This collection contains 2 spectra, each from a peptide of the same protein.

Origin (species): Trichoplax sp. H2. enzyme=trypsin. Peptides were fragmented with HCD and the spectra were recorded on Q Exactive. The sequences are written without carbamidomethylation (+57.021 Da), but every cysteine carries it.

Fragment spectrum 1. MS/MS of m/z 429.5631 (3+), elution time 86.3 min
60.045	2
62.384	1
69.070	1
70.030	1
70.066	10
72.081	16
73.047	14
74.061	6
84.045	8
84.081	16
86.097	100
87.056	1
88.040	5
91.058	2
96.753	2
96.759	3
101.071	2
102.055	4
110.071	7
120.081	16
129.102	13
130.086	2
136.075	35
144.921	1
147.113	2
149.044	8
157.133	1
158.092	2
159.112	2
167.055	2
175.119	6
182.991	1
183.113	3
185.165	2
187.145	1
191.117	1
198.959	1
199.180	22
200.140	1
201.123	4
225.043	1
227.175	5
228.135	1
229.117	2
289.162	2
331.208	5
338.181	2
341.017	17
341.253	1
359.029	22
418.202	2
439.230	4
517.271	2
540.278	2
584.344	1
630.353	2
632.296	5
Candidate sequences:
- KLVQDYTTYR (99%)
Interpreted peaks:
60.045	2	unknown
62.384	1	unknown
69.070	1	unknown
70.030	1	unknown
70.066	10	unknown
72.081	16	immonium V
73.047	14	unknown
74.061	6	immonium T
84.045	8	immonium Q-NH3
84.081	16	immonium K-NH3
86.097	100	immonium L/I
87.056	1	unknown
88.040	5	immonium D
91.058	2	unknown
96.753	2	unknown
96.759	3	unknown
101.071	2	immonium Q
102.055	4	unknown
110.071	7	unknown
120.081	16	unknown
129.102	13	unknown
130.086	2	unknown
136.075	35	immonium Y
144.921	1	unknown
147.113	2	unknown
149.044	8	unknown
157.133	1	unknown
158.092	2	y1-NH3
159.112	2	unknown
167.055	2	unknown
175.119	6	y1
182.991	1	unknown
183.113	3	unknown
185.165	2	unknown
187.145	1	unknown
191.117	1	unknown
198.959	1	unknown
199.180	22	unknown
200.140	1	internal VQ-CO
201.123	4	unknown
225.043	1	unknown
227.175	5	unknown
228.135	1	internal VQ
229.117	2	unknown
289.162	2	unknown
331.208	5	unknown
338.181	2	y2
341.017	17	unknown
341.253	1	b3
359.029	22	unknown
418.202	2	unknown
439.230	4	y3
517.271	2	unknown
540.278	2	y4
584.344	1	b5
630.353	2	unknown
632.296	5	unknown

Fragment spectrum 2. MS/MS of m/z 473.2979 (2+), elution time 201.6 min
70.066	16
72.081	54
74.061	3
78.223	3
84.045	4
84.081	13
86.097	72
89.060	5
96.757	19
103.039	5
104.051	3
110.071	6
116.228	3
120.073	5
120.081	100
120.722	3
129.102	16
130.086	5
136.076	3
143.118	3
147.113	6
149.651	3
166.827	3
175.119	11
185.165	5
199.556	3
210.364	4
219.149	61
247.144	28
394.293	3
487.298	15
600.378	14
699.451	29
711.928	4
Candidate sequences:
- FVVLAQLR (95%)
Interpreted peaks:
70.066	16	unknown
72.081	54	immonium V
74.061	3	unknown
78.223	3	unknown
84.045	4	immonium Q-NH3
84.081	13	unknown
86.097	72	immonium L/I
89.060	5	unknown
96.757	19	unknown
103.039	5	unknown
104.051	3	unknown
110.071	6	unknown
116.228	3	unknown
120.073	5	unknown
120.081	100	immonium F
120.722	3	unknown
129.102	16	unknown
130.086	5	unknown
136.076	3	unknown
143.118	3	unknown
147.113	6	unknown
149.651	3	unknown
166.827	3	unknown
175.119	11	y1
185.165	5	unknown
199.556	3	unknown
210.364	4	unknown
219.149	61	a2
247.144	28	b2
394.293	3	unknown
487.298	15	y4
600.378	14	y5
699.451	29	y6
711.928	4	unknown

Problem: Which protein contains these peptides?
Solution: Eukaryotic translation initiation factor 3 subunit B (TRIADDRAFT_21889, B3RPX9, Trichoplax adhaerens).

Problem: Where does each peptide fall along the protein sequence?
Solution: FVVLAQLR (507-514), KLVQDYTTYR (638-647).

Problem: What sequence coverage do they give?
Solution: The coverage comes to 18 of 694 residues, or 3%.